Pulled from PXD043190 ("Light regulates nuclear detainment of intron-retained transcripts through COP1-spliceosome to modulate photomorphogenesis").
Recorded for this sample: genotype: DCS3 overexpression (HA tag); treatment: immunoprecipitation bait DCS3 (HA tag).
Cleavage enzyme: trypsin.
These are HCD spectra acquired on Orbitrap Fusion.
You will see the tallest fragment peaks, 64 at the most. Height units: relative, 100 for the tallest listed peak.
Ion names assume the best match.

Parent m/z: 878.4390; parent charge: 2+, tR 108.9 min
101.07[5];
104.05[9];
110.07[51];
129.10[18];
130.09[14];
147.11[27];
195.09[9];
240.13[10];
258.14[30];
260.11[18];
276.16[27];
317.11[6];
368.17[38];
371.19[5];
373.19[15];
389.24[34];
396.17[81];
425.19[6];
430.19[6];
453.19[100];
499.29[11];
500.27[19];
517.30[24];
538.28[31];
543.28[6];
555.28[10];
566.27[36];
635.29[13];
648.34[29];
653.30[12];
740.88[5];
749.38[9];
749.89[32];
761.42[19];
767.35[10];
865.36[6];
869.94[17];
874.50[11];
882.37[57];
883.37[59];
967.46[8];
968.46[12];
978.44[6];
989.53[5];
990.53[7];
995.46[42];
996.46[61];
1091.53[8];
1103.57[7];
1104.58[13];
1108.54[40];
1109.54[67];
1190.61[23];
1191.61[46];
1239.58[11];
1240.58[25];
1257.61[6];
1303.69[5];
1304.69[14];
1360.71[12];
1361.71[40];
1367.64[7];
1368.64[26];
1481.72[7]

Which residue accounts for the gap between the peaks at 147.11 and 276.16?
A difference of 129.05 is observed; it matches glutamate (E), residue mass 129.04.

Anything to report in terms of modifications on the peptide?
Yes, the peptide carries cyclisation to pyroglutamate on the N-terminus.

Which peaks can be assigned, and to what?
y1 +K (147.11) | y2 +E (276.16) | y3 +L (389.24) | y4 +Q (517.30) | y5 +M (648.34) | y6 +L (761.42) | y7 +I (874.50) | y8 +D (989.53) | y9 +N (1103.57) | y10 +S (1190.61) | y11 +L (1303.69) | y12 +G (1360.71) | b3 +[-17.0265]-QFH (396.17) | b4 +G (453.19) | b5 +L (566.27) | b6 +S (653.30) | b7 +N (767.35) | b8 +D (882.37) | b9 +I (995.46) | b10 +L (1108.54) | b11 +M (1239.58) | b12 +Q (1367.64) | y1-H2O (129.10) | y1-NH3 (130.09) | y2-H2O (258.14) | y4-H2O (499.29) | y4-NH3 (500.27) | b6-H2O (635.29) | a3 (368.17) | a4 (425.19) | a5 (538.28) | a9 (967.46) | internal HG (195.09) | internal MQ (260.11) | internal SND (317.11) | internal QLE (371.19) | internal LMQ (373.19) | internal LSND (430.19) | immonium Q (101.07) | immonium M (104.05) | immonium H (110.07) | b8 iso1 (883.37)

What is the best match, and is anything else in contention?
[-17.0265]-QFHGLSNDILMQLEK - almost certain

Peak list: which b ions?
b3, b4, b5, b6, b7, b8, b9, b10, b11 and b12.

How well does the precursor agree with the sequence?
The calculated m/z is 878.4404, so the error is -1.5 ppm.

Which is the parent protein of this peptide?
DExH-box ATP-dependent RNA helicase DExH12 (BRR2A, Q9SYP1), residues 1155 to 1169; it is shared, with other genes numbering 3.

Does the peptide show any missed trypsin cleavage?
No missed sites.